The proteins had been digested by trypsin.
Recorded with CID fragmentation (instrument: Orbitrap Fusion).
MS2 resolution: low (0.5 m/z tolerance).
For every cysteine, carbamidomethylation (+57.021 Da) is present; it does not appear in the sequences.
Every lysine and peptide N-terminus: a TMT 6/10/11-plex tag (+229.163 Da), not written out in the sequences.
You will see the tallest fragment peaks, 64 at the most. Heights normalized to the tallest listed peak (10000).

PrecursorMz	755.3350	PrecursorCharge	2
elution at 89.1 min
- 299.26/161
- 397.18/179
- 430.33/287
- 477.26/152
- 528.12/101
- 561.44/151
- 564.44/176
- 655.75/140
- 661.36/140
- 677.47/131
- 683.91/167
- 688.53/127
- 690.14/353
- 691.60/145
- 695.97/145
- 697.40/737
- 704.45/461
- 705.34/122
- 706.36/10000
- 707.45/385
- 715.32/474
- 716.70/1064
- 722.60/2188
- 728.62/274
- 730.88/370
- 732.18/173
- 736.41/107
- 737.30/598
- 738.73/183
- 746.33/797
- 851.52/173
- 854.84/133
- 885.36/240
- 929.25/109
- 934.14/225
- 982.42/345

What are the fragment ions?
y10 982.42
b2-H3PO4 430.33
b3-H3PO4 561.44
p-H3PO4²⁺ 706.36

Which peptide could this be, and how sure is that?
MS(ph)MSSISSGSAR (prob. 0.99)

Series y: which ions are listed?
y10.

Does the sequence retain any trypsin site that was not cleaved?
None.

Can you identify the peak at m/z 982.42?
The signal at m/z 982.42 corresponds to y10, namely the last 10 residues (MSSISSGSAR), charge 1+.